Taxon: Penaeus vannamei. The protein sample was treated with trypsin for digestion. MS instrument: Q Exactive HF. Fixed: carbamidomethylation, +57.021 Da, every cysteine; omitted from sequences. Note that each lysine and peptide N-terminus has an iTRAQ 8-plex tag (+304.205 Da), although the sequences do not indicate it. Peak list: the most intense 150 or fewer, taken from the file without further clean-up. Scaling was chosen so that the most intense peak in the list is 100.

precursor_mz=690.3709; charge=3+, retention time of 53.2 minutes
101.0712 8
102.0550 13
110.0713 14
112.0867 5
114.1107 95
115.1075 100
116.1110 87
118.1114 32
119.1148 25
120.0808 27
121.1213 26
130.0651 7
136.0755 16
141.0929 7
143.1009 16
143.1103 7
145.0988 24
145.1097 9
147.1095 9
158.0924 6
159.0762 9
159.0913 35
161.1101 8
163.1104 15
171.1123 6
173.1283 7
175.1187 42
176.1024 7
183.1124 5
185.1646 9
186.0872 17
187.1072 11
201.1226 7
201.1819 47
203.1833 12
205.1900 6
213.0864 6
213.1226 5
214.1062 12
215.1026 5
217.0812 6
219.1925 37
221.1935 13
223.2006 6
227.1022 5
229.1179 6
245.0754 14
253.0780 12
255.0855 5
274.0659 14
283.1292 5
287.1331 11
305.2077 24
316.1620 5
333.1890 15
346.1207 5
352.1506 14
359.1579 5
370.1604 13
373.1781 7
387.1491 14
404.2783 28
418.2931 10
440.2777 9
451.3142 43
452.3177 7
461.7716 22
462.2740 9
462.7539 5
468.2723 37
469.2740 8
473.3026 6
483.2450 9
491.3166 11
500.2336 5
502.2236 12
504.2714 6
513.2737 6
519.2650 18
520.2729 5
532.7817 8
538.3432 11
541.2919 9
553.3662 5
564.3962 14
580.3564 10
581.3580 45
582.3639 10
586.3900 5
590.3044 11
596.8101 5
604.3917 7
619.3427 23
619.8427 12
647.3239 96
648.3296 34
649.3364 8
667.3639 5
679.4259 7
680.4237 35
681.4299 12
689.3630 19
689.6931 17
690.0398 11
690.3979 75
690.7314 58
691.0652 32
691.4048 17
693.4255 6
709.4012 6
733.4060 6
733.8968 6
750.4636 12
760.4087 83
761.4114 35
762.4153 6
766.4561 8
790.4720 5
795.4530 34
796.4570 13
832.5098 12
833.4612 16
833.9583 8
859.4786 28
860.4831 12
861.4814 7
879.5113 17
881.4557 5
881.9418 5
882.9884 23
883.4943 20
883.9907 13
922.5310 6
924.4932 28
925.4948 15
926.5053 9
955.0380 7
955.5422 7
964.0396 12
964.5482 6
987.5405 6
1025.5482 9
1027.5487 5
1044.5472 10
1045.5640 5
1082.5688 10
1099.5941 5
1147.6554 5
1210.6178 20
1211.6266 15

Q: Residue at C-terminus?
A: That is arginine (R).

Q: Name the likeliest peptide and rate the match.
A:
1) YLVDETGQVIGAWGTR, probability 99%

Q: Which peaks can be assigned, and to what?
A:
* 175.1187 = y1
* 333.1890 = y3
* 519.2650 = y4
* 590.3044 = y5
* 647.3239 = y6
* 760.4087 = y7
* 859.4786 = y8
* 987.5405 = y9
* 1044.5472 = y10
* 468.2723 = b1
* 581.3580 = b2
* 680.4237 = b3
* 795.4530 = b4
* 924.4932 = b5
* 1025.5482 = b6
* 1082.5688 = b7
* 1210.6178 = b8
* 158.0924 = y1-NH3
* 316.1620 = y3-NH3
* 1027.5487 = y10-NH3
* 440.2777 = a1
* 553.3662 = a2
* 287.1331 = int. TGQ
* 346.1207 = int. DET
* 101.0712 = immonium Q
* 102.0550 = immonium E
* 112.0867 = immonium R-NH3
* 136.0755 = immonium Y
* 159.0913 = immonium W
* 114.1107 = tag reporter
* 115.1075 = tag reporter
* 116.1110 = tag reporter
* 118.1114 = tag reporter
* 119.1148 = tag reporter
* 121.1213 = tag reporter
* 469.2740 = b1 isotope
* 520.2729 = y4 isotope
* 582.3639 = b2 isotope
* 648.3296 = y6 isotope
* 649.3364 = y6 2nd isotope
* 681.4299 = b3 isotope
* 761.4114 = y7 isotope
* 762.4153 = y7 2nd isotope
* 796.4570 = b4 isotope
* 860.4831 = y8 isotope
* 861.4814 = y8 2nd isotope
* 925.4948 = b5 isotope
* 926.5053 = b5 2nd isotope
* 1211.6266 = b8 isotope

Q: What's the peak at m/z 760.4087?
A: Peak at m/z 760.4087, assigned y7: the last 7 residues (IGAWGTR), charge 1+.

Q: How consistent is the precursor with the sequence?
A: By calculation the m/z is 690.3705, which means an error of +0.6 ppm.